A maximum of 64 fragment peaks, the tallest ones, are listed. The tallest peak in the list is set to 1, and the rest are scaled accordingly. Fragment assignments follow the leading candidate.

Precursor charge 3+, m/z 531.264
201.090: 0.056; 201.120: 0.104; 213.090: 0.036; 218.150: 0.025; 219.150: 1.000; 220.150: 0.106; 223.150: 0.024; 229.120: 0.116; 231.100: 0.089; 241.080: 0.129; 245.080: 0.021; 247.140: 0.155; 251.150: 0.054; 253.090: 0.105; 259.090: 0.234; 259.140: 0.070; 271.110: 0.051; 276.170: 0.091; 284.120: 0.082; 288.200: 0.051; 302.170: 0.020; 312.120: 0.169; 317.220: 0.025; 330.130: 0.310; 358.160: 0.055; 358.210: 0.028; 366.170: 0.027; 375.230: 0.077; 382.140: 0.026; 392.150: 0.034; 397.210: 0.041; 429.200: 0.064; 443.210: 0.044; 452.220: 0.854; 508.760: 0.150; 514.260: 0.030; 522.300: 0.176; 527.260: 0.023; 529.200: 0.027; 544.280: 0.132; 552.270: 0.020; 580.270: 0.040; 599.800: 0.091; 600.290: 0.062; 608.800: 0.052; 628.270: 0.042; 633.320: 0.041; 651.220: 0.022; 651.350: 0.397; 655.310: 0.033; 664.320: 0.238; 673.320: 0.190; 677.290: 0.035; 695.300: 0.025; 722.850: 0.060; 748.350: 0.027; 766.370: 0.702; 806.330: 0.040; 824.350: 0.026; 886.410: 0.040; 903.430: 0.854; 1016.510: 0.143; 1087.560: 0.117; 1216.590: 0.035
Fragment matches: 276.170 -> y2 +TR, 375.230 -> y3 +V, 522.300 -> y4 +F, 651.350 -> y5 +E, 766.370 -> y6 +D, 903.430 -> y7 +H, 452.220 -> y7++, 1016.510 -> y8 +I, 508.760 -> y8++, 1087.560 -> y9 +A, 544.280 -> y9++, 1216.590 -> y10 +E, 608.800 -> y10++, 673.320 -> y11++ +E, 722.850 -> y12++ +V, 247.140 -> b2 +FV, 259.140 -> y2-NH3, 358.210 -> y3-NH3, 748.350 -> y6-H2O, 886.410 -> y7-NH3, 443.210 -> y7-H2O++, 599.800 -> y10-H2O++, 600.290 -> y10-NH3++, 664.320 -> y11-H2O++, 219.150 -> a2, 241.080 -> int EE-H2O, 251.150 -> int IH, 253.090 -> int HD, 259.090 -> int EE, 312.120 -> int EEA-H2O, 330.130 -> int EEA, 358.160 -> int VEE, 429.200 -> int VEEA, 529.200 -> int HDEF
Suggested sequence: FVEEAIHDEFVTR
Est. probability: 99%
Could also be: none close
Mods: none | Monoisotopic mass: 1590.7678 Da | Explained intensity: 84% | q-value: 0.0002 | From protein: 10-formyltetrahydrofolate dehydrogenase (Aldh1l2, A0A8I5ZRH3) | Location: 735-747 | Taxon: Rattus norvegicus | Precursor neutral mass: 1590.770 Da

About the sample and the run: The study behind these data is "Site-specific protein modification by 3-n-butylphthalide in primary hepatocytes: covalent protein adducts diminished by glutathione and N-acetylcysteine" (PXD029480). Source organism: Rattus norvegicus. The protease used was trypsin. The spectra were recorded on Q Exactive HF-X.